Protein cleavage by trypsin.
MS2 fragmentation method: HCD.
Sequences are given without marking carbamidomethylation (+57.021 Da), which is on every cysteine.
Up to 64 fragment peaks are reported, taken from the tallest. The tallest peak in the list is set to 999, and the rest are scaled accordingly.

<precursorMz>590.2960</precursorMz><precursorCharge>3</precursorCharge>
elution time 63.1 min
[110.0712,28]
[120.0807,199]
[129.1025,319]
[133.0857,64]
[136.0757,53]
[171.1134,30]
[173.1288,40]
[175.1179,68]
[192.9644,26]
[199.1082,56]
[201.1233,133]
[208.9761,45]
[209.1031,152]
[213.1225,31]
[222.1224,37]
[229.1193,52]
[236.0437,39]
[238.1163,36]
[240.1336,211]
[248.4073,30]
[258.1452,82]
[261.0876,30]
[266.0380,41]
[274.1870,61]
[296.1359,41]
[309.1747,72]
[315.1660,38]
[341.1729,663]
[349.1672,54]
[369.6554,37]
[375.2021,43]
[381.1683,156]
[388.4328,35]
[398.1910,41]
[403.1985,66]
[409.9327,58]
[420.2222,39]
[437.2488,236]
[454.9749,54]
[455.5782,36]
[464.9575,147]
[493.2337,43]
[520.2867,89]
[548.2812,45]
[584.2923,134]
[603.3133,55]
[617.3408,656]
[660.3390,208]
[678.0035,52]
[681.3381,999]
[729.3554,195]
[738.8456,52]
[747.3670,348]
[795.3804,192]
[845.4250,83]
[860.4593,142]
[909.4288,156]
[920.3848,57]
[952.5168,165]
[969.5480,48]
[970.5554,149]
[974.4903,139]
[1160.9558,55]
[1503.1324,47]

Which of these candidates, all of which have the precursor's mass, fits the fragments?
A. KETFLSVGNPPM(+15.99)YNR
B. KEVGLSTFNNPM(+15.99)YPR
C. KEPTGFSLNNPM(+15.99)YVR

KEPTGFSLNNPM(+15.99)YVR, labeled C.

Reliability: almost certain
Identified fragments:
ion	m/z
imm F	120.0807
imm Y	136.0757
PT-CO internal	171.1134
SL-CO internal	173.1288
y1	175.1179
PT internal	199.1082
SL internal	201.1233
b2-H2O	240.1336
b2	258.1452
y2	274.1870
y5-CH4SO^2+	309.1747
SLN internal	315.1660
y5^2+	341.1729
y6^2+	398.1910
PTGF internal	403.1985
y3-NH3	420.2222
y3	437.2488
y4-CH4SO	520.2867
y4	584.2923
PTGFSL internal	603.3133
y5-CH4SO	617.3408
b6	660.3390
y5	681.3381
b7-H2O	729.3554
b7	747.3670
y6	795.3804
y7-CH4SO	845.4250
b8	860.4593
y7	909.4288
b9	974.4903